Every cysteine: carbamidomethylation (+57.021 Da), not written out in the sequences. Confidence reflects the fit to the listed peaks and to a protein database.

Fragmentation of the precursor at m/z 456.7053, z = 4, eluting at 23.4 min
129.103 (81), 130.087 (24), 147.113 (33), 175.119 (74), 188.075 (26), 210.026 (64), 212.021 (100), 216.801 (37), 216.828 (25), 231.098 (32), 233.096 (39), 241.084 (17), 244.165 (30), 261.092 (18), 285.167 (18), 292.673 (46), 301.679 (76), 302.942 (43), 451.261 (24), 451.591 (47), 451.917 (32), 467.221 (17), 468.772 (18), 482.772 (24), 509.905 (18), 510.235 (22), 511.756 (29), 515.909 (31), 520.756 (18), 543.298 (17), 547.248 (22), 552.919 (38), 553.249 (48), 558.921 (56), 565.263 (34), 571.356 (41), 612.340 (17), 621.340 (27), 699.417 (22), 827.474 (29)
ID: MEEEQHHWDDRRR (90%)
Modified residues: none
Elemental formula: C74H110N28O25S
Calculated mass: 1822.7918 Da
Error: +0.2 ppm
Share of listed intensity explained: 23%
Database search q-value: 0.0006
Taxon: Homo sapiens
Stretches of unproven order: M1-E2, E3-H6, H7-D9
Assigned peaks: y1 (175.119); y3 2+ (244.165); y4 2+ (301.679); y7 2+ (520.756); b2 (261.092); y4-H2O 2+ (292.673); y7-H2O 2+ (511.756); a2 (233.096)

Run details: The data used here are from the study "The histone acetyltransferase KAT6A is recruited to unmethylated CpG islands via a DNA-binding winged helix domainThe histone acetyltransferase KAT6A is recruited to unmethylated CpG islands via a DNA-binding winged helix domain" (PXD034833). The biological material was derived from Homo sapiens. The sample: strain: HEK293; material: cells; extract: FLAG immunoprecipitation. Protein digestion was performed with trypsin. MS2 spectra: HCD, acquired on Q Exactive HF.